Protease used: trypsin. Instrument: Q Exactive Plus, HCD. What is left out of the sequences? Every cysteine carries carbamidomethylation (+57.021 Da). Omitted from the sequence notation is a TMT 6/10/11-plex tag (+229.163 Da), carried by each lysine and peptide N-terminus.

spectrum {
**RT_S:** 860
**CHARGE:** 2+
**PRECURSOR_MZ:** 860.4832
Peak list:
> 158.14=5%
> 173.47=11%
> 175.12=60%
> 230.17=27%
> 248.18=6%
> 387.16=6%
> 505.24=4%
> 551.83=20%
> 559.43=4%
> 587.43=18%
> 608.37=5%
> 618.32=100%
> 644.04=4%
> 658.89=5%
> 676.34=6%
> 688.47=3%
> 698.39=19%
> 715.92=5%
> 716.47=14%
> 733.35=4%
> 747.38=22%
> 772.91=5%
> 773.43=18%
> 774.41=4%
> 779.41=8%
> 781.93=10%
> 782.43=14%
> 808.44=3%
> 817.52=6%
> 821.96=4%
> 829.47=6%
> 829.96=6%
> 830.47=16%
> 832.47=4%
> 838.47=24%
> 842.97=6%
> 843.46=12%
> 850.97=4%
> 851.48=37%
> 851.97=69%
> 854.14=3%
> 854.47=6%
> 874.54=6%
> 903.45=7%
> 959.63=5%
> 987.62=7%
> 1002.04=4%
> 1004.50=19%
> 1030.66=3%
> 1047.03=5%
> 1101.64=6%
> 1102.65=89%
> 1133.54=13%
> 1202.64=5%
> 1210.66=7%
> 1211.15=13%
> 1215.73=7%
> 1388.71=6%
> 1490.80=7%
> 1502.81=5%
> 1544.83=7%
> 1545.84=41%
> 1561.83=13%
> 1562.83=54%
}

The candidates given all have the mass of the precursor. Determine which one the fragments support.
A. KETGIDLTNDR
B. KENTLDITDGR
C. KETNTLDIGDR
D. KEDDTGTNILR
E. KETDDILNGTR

It is A, KETGIDLTNDR.

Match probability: 99%
Peaks accounted for: 618.32: y5 | 1102.65: b6 | 851.97: p-NH3^2+ | 175.12: y1 | 1545.84: b10 | 851.48: p-H2O^2+ | 230.17: cleaved tag | 551.83: b6^2+ | 1004.50: y9 | 587.43: b1 | 773.43: b10^2+ | 716.47: b2 | 1133.54: y10 | 1215.73: b7 | 987.62: b5 | 903.45: y8 | 817.52: b3 | 874.54: b4 | 387.16: y3-NH3 | 658.89: b8^2+ | 608.37: b7^2+ | 715.92: b9^2+ | 959.63: a5 | 733.35: y6 | 505.24: y4 | 559.43: a1 | 688.47: a2